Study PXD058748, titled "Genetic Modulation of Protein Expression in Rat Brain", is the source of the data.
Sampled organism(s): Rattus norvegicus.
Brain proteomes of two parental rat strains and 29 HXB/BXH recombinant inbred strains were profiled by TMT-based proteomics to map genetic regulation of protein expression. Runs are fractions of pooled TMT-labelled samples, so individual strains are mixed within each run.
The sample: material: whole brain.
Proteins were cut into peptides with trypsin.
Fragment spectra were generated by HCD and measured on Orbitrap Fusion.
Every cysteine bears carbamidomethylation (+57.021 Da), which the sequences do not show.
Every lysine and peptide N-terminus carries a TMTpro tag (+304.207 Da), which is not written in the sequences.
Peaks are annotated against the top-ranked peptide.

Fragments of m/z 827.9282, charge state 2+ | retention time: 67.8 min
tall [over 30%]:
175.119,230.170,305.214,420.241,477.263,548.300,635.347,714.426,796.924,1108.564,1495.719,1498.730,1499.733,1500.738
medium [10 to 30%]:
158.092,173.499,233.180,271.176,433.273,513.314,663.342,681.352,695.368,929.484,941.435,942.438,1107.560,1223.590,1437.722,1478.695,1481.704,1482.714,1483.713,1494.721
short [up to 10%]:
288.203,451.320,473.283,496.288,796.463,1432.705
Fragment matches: y1 +R (175.119), y2 +L (288.203), y4 +GQ (473.283), y6 +LQ (714.426), y9 +FMD (1107.560), b1 +Q (433.273), b2 +D (548.300), b3 +F (695.368), b5 +MD (941.435), y1-NH3 (158.092), y2-NH3 (271.176), cleaved tag (305.214), b5 M+1 (942.438)
Rank 1: QDFMDLQGQLR - secure, 99%
Precursor mass error: -3.1 ppm | Cleavages seen: 7 of 10 | Protein: Carnitine O-acetyltransferase (Crat, Q704S8) | Order not shown by the fragments: M4-D5, L6-Q7, G8-Q9